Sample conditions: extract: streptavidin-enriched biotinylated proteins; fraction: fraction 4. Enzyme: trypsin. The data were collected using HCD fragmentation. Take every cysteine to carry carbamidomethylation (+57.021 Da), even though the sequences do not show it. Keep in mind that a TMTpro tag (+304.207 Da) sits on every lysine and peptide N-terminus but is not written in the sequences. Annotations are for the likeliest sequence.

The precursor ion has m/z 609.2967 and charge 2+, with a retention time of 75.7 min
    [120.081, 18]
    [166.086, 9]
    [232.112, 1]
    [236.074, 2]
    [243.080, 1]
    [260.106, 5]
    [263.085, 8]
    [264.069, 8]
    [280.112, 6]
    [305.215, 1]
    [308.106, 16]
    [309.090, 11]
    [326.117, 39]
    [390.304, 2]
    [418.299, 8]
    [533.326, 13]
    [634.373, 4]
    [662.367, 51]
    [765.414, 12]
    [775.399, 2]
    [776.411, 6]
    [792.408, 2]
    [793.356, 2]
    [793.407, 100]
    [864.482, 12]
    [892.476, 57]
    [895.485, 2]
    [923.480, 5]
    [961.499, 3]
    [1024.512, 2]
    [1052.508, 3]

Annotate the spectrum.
{"y1 +F": 166.086, "y2 +C": 326.117, "b1 +I": 418.299, "b2 +D": 533.326, "b3 +E": 662.367, "b4 +M": 793.407, "b5 +V": 892.476, "b6 +C": 1052.508, "y2-H2O": 308.106, "b4-H2O": 775.399, "a1": 390.304, "a3": 634.373, "a4": 765.414, "a5": 864.482, "a6": 1024.512, "int. VC-CO": 232.112, "int. VC": 260.106, "imm(F)": 120.081, "intact tag": 305.215}

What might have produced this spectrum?
IDEMVCF
Probability: 99%

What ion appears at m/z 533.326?
m/z: 533.326 | Ion: b2 | Description: the first 2 residues (ID), charge 1+

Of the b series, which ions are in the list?
b1, b2, b3, b4, b5 and b6.

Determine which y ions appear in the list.
y1 and y2.

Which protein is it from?
ATPase family AAA domain-containing protein 3A (Atad3a, Q925I1), residues 466 to 472.